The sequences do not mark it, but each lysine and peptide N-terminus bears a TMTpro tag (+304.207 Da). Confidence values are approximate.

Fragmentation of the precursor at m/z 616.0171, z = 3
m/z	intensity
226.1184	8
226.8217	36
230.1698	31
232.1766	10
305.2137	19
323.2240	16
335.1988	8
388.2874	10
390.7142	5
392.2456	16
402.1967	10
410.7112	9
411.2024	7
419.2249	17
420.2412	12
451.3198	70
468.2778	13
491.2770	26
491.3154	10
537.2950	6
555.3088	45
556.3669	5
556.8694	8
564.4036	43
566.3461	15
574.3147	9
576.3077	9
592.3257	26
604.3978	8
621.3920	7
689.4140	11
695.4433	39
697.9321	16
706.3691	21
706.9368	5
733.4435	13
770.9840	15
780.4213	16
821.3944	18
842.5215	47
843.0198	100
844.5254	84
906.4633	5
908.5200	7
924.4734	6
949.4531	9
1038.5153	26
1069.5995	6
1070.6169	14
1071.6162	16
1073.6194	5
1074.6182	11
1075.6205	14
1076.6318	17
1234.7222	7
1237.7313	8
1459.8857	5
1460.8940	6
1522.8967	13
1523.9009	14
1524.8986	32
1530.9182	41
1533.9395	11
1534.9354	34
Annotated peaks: y1 451.3198 | y2 564.4036 | y3 695.4433 | b1 468.2778 | b2 555.3088 | b4 780.4213 | b6 924.4734 | b7 1038.5153 | b2-H2O 537.2950 | b6-H2O 906.4633 | cleaved tag 305.2137
Sequence: YSPQGSNIMIK (99%)
Chemical formula: C70[13C]14H138N16[15N]4O23S
Calculated mass: 1845.0316 Da
Precursor mass error: -1.1 ppm
Matched intensity: 24%
Bond coverage: 8 of 10
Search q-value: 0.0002
Order not shown by the fragments: P3-Q4, G5-S6

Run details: Proteins were proteolysed with trypsin. Instrument of acquisition: Orbitrap Fusion Lumos.